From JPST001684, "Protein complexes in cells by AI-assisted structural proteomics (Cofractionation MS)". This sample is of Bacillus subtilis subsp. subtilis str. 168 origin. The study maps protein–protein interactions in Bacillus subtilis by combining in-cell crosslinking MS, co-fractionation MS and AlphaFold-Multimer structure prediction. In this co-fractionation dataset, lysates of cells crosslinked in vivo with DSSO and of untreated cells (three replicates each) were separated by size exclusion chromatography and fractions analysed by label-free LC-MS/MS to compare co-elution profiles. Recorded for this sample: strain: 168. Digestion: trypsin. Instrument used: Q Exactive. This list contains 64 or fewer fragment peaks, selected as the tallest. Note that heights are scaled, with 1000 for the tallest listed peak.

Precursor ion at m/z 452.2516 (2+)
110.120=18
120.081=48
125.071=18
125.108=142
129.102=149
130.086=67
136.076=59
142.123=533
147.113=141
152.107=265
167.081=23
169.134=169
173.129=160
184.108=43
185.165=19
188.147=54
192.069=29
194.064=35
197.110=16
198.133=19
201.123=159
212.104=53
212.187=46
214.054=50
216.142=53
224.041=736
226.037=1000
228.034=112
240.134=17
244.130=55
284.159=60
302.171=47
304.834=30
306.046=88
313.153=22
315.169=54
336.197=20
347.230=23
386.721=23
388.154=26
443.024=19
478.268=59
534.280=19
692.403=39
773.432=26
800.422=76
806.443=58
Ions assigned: 147.113 -> y1, 347.230 -> y3, 478.268 -> y4, 692.403 -> y6, 806.443 -> y7, 212.104 -> b2, 313.153 -> b3, 129.102 -> y1-H2O, 130.086 -> y1-NH3, 184.108 -> a2
Peptide: PNTIMSIK (probable, 90%)
Modified residues: none
Monoisotopic mass: 902.4895 Da
Precursor mass error: -1.0 ppm
Intensity explained: 13%
Bond coverage: 6 of 7
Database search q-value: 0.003
Source protein: Chaperone protein DnaK (dnaK, P17820)
Residues: 61-68
Neutral mass: 902.489 Da
Termini: one end was not made by the enzyme
Stretches of unproven order: S6-I7